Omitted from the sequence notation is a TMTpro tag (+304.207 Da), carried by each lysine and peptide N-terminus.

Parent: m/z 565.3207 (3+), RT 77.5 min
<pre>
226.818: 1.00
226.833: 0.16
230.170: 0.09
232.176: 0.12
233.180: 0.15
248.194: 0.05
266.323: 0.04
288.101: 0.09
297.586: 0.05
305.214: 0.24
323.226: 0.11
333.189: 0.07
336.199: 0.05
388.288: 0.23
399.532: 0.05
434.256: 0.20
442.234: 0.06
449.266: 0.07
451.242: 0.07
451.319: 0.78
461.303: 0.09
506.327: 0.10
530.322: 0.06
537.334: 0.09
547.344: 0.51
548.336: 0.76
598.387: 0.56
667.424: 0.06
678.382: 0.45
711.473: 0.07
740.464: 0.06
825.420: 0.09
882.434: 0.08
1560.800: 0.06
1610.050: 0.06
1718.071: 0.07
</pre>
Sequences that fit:
  ELMM(ox)GTIFK | favoured
  ELMM(ox)GTLFK | outside chance
Leucine and isoleucine cannot be told apart here.
Fragment annotation, taking the likeliest candidate:
ion	m/z
cleaved tag	305.21
b1	434.26
y1	451.32
b2	547.34
y2	598.39
b3	678.38
y3	711.47
b4	825.42
b5	882.43

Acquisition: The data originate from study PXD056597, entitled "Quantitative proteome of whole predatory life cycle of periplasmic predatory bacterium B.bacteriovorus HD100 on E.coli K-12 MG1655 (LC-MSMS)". The sample originates from Bdellovibrio bacteriovorus HD100. The sample: strain: HD100 and K-12 MG1655; material: cell pellet; genotype: wild type; medium: Ca/HEPES buffer. Protease: trypsin. Spectrometer: Orbitrap Fusion Lumos.